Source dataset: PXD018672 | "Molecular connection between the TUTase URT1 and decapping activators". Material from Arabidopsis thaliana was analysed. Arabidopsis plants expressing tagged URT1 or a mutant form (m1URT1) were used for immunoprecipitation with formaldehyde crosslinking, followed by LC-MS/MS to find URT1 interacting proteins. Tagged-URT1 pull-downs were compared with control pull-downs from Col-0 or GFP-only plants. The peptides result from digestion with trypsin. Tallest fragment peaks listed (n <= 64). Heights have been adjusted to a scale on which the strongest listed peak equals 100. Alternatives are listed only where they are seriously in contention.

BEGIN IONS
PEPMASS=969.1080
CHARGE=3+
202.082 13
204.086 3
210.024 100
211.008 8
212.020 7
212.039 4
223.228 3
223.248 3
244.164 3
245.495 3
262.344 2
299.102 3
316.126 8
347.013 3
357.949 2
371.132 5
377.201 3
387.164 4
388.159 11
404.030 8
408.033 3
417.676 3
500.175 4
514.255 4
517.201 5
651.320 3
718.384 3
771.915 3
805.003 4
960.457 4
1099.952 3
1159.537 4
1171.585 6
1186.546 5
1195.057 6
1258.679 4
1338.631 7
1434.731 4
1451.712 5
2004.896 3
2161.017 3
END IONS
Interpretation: SNWEAGNTFTC(cam)SVLHEGLHNHHTEK (very likely, 90%)
Calculated mass: 2904.2998 Da
Error: +0.8 ppm
Share of listed intensity explained: 29%
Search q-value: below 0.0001
Measured neutral mass: 2904.302 Da
Residues whose order the peaks leave open: S1-N2, G6-V13, H15-N20, T23-K25
Fragment annotation: [(202.08, "b2"), (371.13, "b3-17"), (377.20, "y3"), (387.16, "int WEA"), (388.16, "b3"), (500.18, "b4-17"), (514.26, "y4"), (517.20, "b4"), (651.32, "y5"), (1159.54, "y20^2"), (1186.55, "y21-17^2"), (1195.06, "y21^2"), (1338.63, "y11"), (1451.71, "y12")]